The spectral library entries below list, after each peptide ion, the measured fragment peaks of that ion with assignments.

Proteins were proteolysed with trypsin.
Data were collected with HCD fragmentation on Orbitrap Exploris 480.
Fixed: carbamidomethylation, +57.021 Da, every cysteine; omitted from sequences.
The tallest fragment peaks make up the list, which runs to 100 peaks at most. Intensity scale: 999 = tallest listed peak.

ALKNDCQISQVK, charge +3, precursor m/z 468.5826
129.102[999] "y1-18", 572.786[898], 652.342[788], 157.134[654] "a2", 461.272[619] "y4", 651.843[523],
574.357[402] "y5", 610.309[378] "y10^2+", 643.337[319], 175.119[318], 573.296[313], 120.081[311],
147.113[293] "y1", 461.921[284], 209.103[277], 601.795[272] "y10-17^2+", 524.252[251], 102.055[239],
382.191[207], 185.128[200] "b2", 593.797[193], 216.099[193], 101.071[185] "Imm-Q", 642.837[178],
623.824[178], 246.181[174] "y2", 110.071[172], 579.834[165], 625.792[163], 429.221[145],
462.583[142] "prec-18^3+", 308.172[142], 564.278[140], 376.518[140], 451.263[138], 130.087[131] "y1-17",
474.759[127], 474.259[125], 515.780[123], 623.333[122], 685.391[118] "y6-17", 127.087[116],
360.179[109], 136.076[108], 459.783[107], 428.891[106], 666.850[105] "y11^2+", 658.339[101] "y11-17^2+",
337.208[100], 408.855[98], 226.083[98], 217.098[97], 661.382[95], 183.150[95],
262.120[94], 646.266[93], 761.476[92], 449.883[91], 830.387[90] "b7", 1091.531[90] "y9",
632.339[88], 727.497[88], 157.097[88], 436.265[84], 337.668[81], 628.432[80],
456.242[78], 542.295[76] "b5", 657.339[75], 423.216[73] "y7-17^2+", 611.302[72], 580.321[72],
116.017[70], 559.318[70], 535.229[70], 387.224[69], 658.832[68], 629.808[67],
386.889[66], 635.298[66], 558.390[65], 331.194[64], 1074.489[64] "y9-17", 411.216[64],
235.120[63], 115.087[62], 212.104[61], 565.290[59], 531.302[59], 200.140[58],
459.225[58], 423.557[57], 710.477[57], 611.413[56], 245.094[56], 155.081[56],
524.345[56], 133.043[53] "Imm-C(cam)", 563.793[53], 280.165[53]
Certainty: confident

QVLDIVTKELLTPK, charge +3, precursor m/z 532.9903
239.094[999], 221.084[633], 129.102[623] "y1-18", 120.081[482], 200.139[480] "a2", 526.988[462] "prec-18^3+",
225.042[454], 185.165[393], 147.113[388] "y1", 244.165[381] "y2", 173.128[373], 299.062[371],
183.113[369], 295.103[338], 201.123[331], 136.076[318], 743.367[291], 440.730[269],
837.450[269], 167.055[261], 369.121[231], 213.160[225], 149.045[223], 685.416[219] "y12^2+",
199.180[219], 571.366[217] "y10^2+", 628.877[205] "y11^2+", 325.185[181], 838.419[171], 183.147[169],
438.282[168], 229.116[163], 102.055[162] "Imm-E", 143.118[157], 157.133[153], 130.087[145] "y1-17",
228.134[144] "b2", 929.564[142] "y8", 700.423[139] "y6", 110.071[137], 104.053[129], 626.339[125],
650.406[125], 818.449[122], 211.145[121], 804.451[119], 738.356[116], 472.254[114],
444.221[114], 171.113[114], 132.102[110], 185.129[107], 514.821[106] "y9^2+", 880.460[103],
551.321[100] "b5-18", 724.377[100], 524.274[98], 175.119[98], 520.984[95], 851.429[95],
221.130[94], 844.391[92], 828.513[92] "y7", 101.071[92] "a1", 339.665[91], 355.071[91],
557.304[91], 215.139[90], 537.341[90], 187.144[89], 523.314[88], 1000.583[87],
426.282[87], 217.134[86], 577.295[86], 227.175[85], 345.212[84] "y3", 465.288[84] "y8^2+",
822.434[83], 672.336[82], 701.411[81], 233.167[81], 591.312[78], 787.422[78],
129.066[77], 401.208[77], 452.249[77], 313.114[76], 488.236[75], 281.052[74],
342.204[72] "y6-17^2+", 1069.573[71], 197.128[70], 261.160[70], 723.393[68], 249.159[66],
408.696[66], 803.442[65], 375.199[64], 842.431[64]
Certainty: confident